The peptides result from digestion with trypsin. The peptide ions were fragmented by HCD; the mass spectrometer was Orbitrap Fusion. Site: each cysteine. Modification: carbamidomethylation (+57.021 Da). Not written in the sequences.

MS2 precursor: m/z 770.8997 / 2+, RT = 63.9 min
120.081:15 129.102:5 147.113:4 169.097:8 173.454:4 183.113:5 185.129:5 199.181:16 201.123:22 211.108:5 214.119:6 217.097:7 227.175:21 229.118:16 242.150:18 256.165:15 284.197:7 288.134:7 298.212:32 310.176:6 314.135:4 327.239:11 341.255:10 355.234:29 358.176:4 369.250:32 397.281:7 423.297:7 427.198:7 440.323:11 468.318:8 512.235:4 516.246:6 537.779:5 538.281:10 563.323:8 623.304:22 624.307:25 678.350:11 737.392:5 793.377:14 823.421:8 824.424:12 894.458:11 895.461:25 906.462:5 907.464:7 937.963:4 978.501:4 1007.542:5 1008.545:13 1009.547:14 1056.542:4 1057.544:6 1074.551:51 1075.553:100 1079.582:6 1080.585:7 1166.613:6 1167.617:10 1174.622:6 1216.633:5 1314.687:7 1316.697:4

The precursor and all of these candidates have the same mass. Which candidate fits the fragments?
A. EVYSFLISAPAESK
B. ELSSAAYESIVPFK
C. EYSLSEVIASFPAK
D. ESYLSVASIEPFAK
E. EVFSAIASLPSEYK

The answer is E, EVFSAIASLPSEYK. Totals of matched b and y ions: 2 for A, 1 for B, 1 for C, 1 for D and 7 for E.

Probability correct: 99%
Labelled peaks:
F immonium: 120.081
y1-18: 129.102
y1: 147.113
a2: 201.123
b2-18: 211.108
b2: 229.118
y2: 310.176
b3-18: 358.176
b5-18: 516.246
y5: 623.304
y7: 823.421
y8: 894.458
y9: 1007.542
Likely interfering peptide: LLAAVPAINDMATIK/2 at m/z 770.94, with b2 227.175, b3 298.212, b4 369.250, b5 468.318, y5 563.323, y6 678.350